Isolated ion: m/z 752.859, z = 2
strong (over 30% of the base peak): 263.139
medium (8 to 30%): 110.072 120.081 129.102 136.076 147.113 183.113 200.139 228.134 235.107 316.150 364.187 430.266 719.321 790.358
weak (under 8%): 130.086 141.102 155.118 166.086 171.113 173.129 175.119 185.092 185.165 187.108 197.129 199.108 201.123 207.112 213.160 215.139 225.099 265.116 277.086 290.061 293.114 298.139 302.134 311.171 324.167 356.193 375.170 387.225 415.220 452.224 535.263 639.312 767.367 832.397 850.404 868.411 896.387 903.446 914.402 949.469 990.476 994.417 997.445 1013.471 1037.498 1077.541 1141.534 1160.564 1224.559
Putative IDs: {"NLM(ox)ESVSHVQTPF": "99%"}
Elemental formula: C65H101N17O22S
Theoretical neutral mass: 1503.7028 Da
Backbone bonds with an ion: 7 of 12
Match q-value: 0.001
Specificity: one end was not made by the enzyme
Order taken from the database: N1-L2, E4-H8
Fragment matches: Imm-H = 110.072; Imm-F = 120.081; y1 = 166.086; TP-CO internal = 171.113; SV internal = 187.108; TP internal = 199.108; a2 = 200.139; SH internal = 225.099; b2 = 228.134; y2 = 263.139; M(ox)E internal = 277.086; ESV-H2O internal = 298.139; b3-CH4SO = 311.171; ESV internal = 316.150; VSH internal = 324.167; y3 = 364.187; b3 = 375.170; SHVQ internal = 452.224; b8-CH4SO = 850.404; b8-H2O = 896.387; b8 = 914.402; b9-CH4SO = 949.469; b9 = 1013.471; b10 = 1141.534; b11-H2O = 1224.559

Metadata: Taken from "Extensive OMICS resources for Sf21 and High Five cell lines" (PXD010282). The study covers Spodoptera frugiperda and Trichoplusia ni. Sample conditions: strain: Sf21; material: cells; extract: tryptic peptides, high pH reversed-phase prefractionated; method: MaxQuant Andromeda peak list, HCD FTMS. The digestion used trypsin. Processing: isotope clusters collapsed and converted to charge 1; other peaks left as measured.